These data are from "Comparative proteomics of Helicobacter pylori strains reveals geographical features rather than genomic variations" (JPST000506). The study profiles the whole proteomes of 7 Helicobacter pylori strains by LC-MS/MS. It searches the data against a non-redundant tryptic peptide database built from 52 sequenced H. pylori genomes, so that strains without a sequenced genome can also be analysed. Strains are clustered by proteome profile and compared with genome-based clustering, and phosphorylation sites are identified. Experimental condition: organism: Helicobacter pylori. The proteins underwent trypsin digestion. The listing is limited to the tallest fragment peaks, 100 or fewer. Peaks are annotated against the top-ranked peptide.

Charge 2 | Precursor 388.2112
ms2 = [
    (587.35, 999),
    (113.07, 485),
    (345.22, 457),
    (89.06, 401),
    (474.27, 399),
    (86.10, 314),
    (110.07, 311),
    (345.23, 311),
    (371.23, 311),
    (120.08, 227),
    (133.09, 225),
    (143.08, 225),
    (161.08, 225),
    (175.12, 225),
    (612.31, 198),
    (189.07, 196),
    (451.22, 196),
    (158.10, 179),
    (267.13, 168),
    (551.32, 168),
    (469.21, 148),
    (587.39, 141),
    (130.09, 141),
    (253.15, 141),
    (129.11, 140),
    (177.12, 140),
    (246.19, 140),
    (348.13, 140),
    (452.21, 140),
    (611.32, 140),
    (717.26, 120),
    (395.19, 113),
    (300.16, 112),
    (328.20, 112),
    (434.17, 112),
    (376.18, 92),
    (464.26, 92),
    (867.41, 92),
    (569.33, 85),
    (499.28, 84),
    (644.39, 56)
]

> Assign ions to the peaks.
| m/z | ion |
|---|---|
| 587.35 | y5+ |
| 345.22 | y3+ |
| 474.27 | y4+ |
| 175.12 | y1+ |
| 189.07 | b2+ |
| 158.10 | y1-NH3+ |
| 328.20 | y3-NH3+ |

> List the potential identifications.
GMLEGIR 95%

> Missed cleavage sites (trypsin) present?
It has none.

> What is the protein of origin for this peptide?
UDP-MurNac-pentapeptide presynthetase MurF (B0X41_08405, A0AB36K9H4, Helicobacter pylori), residues 396 to 402 (shared; other genes: 35).